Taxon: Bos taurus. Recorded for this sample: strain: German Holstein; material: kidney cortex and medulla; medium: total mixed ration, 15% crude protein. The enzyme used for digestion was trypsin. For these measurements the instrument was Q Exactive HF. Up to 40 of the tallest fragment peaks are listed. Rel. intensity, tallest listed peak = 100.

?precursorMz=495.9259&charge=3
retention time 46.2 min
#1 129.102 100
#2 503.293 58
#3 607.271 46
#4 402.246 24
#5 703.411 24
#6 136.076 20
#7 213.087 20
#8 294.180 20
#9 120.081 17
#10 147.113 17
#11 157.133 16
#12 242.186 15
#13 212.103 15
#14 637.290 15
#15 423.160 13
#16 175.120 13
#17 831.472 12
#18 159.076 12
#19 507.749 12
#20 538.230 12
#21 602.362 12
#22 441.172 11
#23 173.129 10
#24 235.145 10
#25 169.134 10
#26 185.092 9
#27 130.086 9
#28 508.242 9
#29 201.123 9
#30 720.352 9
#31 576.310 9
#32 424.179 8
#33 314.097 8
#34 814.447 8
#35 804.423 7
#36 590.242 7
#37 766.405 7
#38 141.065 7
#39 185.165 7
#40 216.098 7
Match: GGTGADPVQTVTGGLR [90%]
PTMs: none | Elemental formula: C61H104N20O23 | Mass error: -1.6 ppm | Matched intensity: 30% | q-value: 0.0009 | Protein: EH domain containing 4 (EHD4, E1BJV0)
Annotated peaks: {"y1": 175.120, "b3": 216.098, "y4": 402.246, "b6-H2O": 441.172, "y5": 503.293, "b7-H2O": 538.230, "y6": 602.362, "b8-H2O": 637.290, "y7": 703.411, "y8-NH3": 814.447, "y8": 831.472}